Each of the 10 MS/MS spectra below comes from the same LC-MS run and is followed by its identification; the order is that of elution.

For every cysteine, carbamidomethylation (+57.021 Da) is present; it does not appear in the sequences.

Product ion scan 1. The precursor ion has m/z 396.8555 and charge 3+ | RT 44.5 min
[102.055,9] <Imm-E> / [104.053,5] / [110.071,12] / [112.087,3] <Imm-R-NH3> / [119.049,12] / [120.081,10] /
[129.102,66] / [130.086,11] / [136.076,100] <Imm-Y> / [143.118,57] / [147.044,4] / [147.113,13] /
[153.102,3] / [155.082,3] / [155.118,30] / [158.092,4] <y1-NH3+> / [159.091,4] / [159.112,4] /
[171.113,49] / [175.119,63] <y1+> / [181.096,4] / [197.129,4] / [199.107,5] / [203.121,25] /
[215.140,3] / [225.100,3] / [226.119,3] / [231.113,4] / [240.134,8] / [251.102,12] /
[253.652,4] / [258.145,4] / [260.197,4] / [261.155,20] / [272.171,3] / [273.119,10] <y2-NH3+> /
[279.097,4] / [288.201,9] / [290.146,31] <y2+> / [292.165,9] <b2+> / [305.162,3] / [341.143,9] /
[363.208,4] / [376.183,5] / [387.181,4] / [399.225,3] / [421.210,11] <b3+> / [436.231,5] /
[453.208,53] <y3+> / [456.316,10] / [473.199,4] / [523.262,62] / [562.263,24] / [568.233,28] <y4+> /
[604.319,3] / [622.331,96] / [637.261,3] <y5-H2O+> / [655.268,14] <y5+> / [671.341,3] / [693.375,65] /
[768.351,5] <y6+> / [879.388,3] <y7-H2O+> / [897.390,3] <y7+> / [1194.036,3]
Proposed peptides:
#1 YKELSDYDR	confident
PTMs: none
Chemical formula: C52H77N13O19
Order not shown by the fragments: Y1-K2

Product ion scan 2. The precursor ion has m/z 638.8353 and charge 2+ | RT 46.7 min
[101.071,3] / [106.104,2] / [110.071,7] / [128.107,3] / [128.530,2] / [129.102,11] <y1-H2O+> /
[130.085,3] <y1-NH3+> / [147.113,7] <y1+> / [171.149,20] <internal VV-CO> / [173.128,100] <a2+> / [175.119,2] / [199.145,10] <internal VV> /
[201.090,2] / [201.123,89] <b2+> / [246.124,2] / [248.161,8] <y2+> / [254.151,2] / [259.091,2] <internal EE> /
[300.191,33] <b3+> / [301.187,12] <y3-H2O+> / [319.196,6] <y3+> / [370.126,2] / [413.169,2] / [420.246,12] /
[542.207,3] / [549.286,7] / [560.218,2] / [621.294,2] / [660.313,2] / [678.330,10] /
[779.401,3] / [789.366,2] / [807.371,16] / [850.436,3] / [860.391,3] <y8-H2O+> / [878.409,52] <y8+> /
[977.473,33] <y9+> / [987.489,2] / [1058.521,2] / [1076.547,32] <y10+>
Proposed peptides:
#1 TVVVTEEEAATK	confident
PTMs: none
Chemical formula: C54H93N13O22
Order not shown by the fragments: T1-V2, T5-A9

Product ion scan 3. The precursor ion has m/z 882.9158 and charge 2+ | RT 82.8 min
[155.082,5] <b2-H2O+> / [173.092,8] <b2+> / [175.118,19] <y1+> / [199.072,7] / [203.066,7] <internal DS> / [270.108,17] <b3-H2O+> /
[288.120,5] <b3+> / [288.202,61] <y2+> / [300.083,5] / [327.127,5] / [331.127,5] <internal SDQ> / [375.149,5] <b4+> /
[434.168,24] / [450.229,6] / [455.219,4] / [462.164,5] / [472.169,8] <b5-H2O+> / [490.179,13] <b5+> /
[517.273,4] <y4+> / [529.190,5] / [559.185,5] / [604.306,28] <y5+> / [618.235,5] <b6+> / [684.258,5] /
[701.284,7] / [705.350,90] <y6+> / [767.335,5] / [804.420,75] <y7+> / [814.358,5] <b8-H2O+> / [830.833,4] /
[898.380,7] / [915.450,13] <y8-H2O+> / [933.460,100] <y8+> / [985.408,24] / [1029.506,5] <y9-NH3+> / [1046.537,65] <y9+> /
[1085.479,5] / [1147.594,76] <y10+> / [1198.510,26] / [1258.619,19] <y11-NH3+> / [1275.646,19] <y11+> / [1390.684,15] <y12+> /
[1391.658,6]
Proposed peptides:
#1 ATDSDQTLEVTSNDLR	confident
PTMs: none
Chemical formula: C70H117N21O32
Order not shown by the fragments: A1-T2, N13-D14

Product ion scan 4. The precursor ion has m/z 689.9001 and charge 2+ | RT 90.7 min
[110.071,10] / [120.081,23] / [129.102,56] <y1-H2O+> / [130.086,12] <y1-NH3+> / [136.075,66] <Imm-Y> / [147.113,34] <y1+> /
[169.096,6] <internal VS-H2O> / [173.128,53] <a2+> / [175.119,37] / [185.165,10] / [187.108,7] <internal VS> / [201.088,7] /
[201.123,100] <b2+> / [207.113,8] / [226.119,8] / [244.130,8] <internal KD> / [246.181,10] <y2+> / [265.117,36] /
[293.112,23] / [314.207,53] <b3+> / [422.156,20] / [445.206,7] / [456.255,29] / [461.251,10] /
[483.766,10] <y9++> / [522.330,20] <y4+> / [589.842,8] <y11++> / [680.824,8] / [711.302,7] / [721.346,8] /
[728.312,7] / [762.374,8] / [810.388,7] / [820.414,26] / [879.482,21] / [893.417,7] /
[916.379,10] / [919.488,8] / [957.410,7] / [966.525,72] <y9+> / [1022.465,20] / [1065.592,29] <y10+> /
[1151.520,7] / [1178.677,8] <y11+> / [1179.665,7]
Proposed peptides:
#1 SLLVSGGKDYLVK	confident
PTMs: none
Chemical formula: C63H107N15O19
Order not shown by the fragments: S1-L2, S5-D9, Y10-L11

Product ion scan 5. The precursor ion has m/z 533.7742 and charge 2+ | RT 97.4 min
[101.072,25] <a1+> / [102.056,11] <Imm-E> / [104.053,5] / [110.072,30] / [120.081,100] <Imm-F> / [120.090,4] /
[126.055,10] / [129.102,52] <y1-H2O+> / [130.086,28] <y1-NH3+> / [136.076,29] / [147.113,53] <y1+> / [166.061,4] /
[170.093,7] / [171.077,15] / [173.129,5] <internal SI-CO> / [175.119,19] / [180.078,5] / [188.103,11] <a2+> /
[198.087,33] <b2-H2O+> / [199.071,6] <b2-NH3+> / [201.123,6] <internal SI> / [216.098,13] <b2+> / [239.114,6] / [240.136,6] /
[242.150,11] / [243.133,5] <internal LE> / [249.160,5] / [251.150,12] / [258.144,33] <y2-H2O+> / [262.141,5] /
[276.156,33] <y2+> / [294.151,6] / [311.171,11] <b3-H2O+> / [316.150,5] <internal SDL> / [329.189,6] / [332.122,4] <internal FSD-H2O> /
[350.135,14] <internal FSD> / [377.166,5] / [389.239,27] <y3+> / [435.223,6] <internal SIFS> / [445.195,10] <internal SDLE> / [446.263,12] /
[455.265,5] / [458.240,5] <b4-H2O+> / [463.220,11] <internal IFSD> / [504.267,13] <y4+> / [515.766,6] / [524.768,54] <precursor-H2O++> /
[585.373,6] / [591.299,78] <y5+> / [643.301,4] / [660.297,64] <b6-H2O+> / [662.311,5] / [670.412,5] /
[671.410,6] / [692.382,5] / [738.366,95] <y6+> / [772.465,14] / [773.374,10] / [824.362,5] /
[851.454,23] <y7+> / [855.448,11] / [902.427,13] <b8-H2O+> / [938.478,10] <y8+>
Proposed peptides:
#1 QSIFSDLEK	confident
PTMs: none
Chemical formula: C47H75N11O17
Order not shown by the fragments: none

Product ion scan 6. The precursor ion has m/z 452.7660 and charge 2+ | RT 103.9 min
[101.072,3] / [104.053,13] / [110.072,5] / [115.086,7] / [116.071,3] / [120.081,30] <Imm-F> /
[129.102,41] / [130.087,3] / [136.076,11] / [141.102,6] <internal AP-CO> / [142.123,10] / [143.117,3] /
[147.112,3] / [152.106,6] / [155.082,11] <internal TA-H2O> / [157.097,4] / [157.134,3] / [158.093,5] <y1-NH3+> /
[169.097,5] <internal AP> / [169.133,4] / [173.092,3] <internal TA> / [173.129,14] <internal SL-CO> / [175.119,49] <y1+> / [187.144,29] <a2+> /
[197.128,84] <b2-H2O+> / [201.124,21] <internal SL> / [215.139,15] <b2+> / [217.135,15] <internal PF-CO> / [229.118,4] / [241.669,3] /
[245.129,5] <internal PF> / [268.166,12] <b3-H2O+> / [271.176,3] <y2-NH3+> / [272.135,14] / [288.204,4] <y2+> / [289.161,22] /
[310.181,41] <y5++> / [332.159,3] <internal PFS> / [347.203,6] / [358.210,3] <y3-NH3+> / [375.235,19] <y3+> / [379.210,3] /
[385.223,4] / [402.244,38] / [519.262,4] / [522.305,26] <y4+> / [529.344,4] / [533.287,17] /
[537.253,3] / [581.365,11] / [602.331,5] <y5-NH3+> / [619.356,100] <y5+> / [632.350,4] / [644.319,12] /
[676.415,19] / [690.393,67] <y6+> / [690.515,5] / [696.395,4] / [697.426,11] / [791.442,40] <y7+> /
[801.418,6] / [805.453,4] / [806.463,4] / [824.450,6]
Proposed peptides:
#1 LTAPFSLR	confident
PTMs: none
Chemical formula: C42H69N11O11
Order not shown by the fragments: none

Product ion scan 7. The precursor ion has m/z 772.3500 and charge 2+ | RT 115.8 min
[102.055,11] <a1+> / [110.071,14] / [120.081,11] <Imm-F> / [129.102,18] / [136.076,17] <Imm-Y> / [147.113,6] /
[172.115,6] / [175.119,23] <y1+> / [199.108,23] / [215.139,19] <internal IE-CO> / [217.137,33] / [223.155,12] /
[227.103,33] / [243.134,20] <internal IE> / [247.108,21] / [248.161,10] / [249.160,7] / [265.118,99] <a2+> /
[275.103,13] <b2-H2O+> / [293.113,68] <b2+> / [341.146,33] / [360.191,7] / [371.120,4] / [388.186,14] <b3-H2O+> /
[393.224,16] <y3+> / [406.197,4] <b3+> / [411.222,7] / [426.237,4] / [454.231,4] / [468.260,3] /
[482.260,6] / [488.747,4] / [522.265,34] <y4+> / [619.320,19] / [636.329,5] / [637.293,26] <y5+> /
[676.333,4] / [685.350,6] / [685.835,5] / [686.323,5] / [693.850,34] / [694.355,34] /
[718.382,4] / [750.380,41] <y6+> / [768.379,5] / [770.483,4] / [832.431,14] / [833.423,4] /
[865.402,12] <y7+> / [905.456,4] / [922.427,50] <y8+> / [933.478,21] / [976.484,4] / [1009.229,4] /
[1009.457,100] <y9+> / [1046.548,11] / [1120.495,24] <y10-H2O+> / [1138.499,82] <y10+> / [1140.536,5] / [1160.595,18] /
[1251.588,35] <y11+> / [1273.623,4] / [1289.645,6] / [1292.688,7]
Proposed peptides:
#1 EYIESGDIDEAFR	confident
PTMs: none
Chemical formula: C67H98N16O26
Order not shown by the fragments: E1-Y2, A11-F12

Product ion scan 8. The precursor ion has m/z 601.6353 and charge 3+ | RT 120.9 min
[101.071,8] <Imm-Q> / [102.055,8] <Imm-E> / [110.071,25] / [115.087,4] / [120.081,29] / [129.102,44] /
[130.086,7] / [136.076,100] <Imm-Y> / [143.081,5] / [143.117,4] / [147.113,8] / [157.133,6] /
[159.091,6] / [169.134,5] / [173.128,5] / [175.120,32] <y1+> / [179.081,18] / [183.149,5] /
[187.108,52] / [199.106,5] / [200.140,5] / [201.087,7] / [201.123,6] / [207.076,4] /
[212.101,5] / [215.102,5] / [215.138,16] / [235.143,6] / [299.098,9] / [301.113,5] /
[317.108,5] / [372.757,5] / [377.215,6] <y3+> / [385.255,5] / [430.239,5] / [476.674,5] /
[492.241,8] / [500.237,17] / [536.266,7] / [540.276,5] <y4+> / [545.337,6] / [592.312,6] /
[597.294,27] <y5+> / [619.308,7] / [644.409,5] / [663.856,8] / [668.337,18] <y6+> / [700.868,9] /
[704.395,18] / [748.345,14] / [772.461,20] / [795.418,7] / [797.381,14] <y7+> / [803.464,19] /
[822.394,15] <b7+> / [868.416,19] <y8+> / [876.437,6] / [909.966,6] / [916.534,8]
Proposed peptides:
#1 TTQVTQYLAEAGYTTR	confident
PTMs: none
Chemical formula: C78H123N21O28
Order not shown by the fragments: T1-Y7

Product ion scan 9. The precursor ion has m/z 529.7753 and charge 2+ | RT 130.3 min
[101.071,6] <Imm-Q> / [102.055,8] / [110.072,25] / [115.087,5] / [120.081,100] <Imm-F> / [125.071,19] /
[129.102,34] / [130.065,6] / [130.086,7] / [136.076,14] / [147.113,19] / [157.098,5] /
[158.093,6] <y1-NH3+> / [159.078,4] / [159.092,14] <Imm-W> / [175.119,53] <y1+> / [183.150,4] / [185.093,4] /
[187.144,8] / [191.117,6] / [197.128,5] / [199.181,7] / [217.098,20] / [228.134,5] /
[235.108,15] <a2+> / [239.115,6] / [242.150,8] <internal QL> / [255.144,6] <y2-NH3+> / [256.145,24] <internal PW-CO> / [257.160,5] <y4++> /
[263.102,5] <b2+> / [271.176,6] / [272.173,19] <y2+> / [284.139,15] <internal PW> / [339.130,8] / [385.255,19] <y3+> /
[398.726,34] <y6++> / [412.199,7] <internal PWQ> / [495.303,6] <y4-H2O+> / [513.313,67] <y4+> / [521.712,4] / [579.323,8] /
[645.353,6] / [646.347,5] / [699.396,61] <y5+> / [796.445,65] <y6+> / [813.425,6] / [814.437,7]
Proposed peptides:
#1 FDPWQLPR	confident
PTMs: none
Chemical formula: C51H71N13O12
Order not shown by the fragments: F1-D2

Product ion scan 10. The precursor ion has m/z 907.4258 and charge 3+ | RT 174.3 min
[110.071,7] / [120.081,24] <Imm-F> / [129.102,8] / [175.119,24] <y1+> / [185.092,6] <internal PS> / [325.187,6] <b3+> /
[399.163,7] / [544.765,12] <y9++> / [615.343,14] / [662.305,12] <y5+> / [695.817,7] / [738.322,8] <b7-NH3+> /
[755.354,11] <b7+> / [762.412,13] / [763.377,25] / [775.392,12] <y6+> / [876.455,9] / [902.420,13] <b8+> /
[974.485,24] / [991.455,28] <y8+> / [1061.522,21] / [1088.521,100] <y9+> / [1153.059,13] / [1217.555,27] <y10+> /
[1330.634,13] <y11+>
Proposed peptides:
#1 NPLNGMQFTCNLLEPSELTEEQR	fairly confident
PTMs: only the fixed ones
Chemical formula: C114H182N32O41S2
Order not shown by the fragments: N1-L3, N4-Q7, T9-L12, S16-E17, T19-Q22

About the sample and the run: Digestion enzyme: trypsin. The instrument used was Q Exactive.